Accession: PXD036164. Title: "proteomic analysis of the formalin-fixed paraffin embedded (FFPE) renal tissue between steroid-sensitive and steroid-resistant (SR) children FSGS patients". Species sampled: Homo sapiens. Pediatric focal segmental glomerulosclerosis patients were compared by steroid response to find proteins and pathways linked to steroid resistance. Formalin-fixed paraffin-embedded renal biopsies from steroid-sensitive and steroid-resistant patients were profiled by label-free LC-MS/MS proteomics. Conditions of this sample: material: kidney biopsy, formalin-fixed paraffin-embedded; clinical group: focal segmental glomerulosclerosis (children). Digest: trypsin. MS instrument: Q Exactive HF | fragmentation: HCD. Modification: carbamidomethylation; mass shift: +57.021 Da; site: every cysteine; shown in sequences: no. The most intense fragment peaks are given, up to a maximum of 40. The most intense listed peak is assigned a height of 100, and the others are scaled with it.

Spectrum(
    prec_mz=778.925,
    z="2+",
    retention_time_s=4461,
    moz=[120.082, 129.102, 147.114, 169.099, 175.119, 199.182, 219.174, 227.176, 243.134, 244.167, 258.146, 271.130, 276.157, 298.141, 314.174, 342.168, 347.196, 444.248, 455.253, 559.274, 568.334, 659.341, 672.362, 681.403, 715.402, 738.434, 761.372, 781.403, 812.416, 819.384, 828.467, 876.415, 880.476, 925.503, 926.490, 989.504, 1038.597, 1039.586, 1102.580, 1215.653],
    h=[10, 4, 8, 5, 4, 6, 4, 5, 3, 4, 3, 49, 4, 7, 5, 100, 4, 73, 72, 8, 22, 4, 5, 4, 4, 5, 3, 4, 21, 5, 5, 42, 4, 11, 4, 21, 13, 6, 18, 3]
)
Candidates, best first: {"[Formyl]-ELAILLGM[Oxidation]LDPAEK": "good, 90%"}
PTMs: formylation on the N-terminus and oxidation on M8; Chemical formula: C69H117N15O23S; Calculated mass: 1555.8167 Da; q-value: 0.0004; Protein: Peroxiredoxin-6 (PRDX6, P30041); Precursor neutral mass: 1555.835 Da; Order not shown by the fragments: E1-L2
Fragment assignments: 147.114 is y1 +K, 276.157 is y2 +E, 347.196 is y3 +A, 444.248 is y4 +P, 559.274 is y5 +D, 672.362 is y6 +L, 819.384 is y7 +M[Oxidation], 876.415 is y8 +G, 989.504 is y9 +L, 1102.580 is y10 +L, 1215.653 is y11 +I, 271.130 is b2 +[Formyl]-EL, 342.168 is b3 +A, 455.253 is b4 +I, 568.334 is b5 +L, 738.434 is b7 +LG, 129.102 is y1-18, 258.146 is y2-18, 812.416 is y8-64, 925.503 is y9-64, 243.134 is a2, 314.174 is a3, 169.099 is int. PA, 199.182 is int. IL-28, 227.176 is int. IL, 298.141 is int. PAE